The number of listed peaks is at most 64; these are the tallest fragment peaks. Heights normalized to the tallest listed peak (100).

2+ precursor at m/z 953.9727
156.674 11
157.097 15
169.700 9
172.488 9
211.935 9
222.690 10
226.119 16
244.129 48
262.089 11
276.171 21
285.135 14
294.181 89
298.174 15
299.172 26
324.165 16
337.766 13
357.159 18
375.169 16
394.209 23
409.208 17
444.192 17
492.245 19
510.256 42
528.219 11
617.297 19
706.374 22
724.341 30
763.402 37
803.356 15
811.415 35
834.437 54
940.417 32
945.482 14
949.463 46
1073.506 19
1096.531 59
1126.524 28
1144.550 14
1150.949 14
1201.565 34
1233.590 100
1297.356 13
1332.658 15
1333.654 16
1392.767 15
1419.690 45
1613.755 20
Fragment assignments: 294.181 y2+, 409.208 y3+, 510.256 y4+, 706.374 y6+, 763.402 y7+, 834.437 y8+, 949.463 y9+, 1096.531 y10+, 1233.590 y11+, 617.297 y11++, 1332.658 y12+, 1419.690 y13+, 157.097 b2+, 244.129 b3+, 375.169 b4+, 811.415 b8+, 1073.506 b10+, 1144.550 b11+, 1201.565 b12+, 1613.755 b16+, 276.171 y2-H2O+, 492.245 y4-H2O+, 226.119 b3-H2O+, 357.159 b4-H2O+, 285.135 HF internal, 298.174 PVT internal, 324.165 SVH internal, 1333.654 y12+ M+1
Suggested sequence: VGSMISVHFDAGPVTDFK [99%]
Mods: none
Molecular formula: C86H131N21O26S
Calculated mass: 1905.9295 Da
Precursor error: +0.7 ppm
Explained intensity: 74%
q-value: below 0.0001
Observed mass: 1905.931 Da
Order not shown by the fragments: V1-G2, P13-V14, F17-K18

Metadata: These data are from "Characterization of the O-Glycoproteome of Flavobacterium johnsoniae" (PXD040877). The specimen is from Flavobacterium johnsoniae UW101. Sample conditions: strain: UW101; extract: SDS-PAGE gel bands, trypsin digest. Proteolysis was carried out with trypsin. Measured on Orbitrap Fusion Lumos.